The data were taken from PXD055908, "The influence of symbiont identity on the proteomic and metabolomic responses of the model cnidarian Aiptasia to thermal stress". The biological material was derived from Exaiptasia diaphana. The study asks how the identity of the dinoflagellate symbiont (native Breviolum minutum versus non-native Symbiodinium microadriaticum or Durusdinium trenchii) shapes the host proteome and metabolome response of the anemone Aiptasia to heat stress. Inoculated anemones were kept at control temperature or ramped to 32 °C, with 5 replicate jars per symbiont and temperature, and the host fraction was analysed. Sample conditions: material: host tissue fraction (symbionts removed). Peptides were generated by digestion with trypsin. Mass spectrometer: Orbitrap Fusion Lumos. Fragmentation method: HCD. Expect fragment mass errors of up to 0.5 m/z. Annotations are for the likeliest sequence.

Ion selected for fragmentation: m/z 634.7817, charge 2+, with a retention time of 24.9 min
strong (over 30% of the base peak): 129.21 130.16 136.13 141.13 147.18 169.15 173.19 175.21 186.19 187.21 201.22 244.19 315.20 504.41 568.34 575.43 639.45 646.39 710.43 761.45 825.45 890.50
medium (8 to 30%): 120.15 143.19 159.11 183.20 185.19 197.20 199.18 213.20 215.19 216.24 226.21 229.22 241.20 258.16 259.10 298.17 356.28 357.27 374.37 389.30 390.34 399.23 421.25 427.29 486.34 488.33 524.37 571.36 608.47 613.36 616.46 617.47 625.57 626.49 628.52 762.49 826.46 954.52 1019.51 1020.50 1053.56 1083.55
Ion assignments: 175.21 y(1) | 421.25 y(3) | 568.34 y(4) | 639.45 y(5) | 710.43 y(6) | 825.45 y(7) | 954.52 y(8) | 1083.55 y(9) | 186.19 b(2) | 315.20 b(3) | 169.15 b(2)-NH3 | 298.17 b(3)-NH3 | 427.29 b(4)-NH3 | 613.36 b(6)-NH3 | 120.15 F immonium | 826.46 y(7) 13C
Peptide: ANEEDAAFVM[Oxidation]R
Confidence: 0.99
PTMs: oxidation on M10 | Formula: C52H81N15O20S | Intensity explained: 28% | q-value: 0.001 | From protein: Protein kinase domain-containing protein (A0A913YEG5) | Position in protein: 116-126 | Species: Exaiptasia diaphana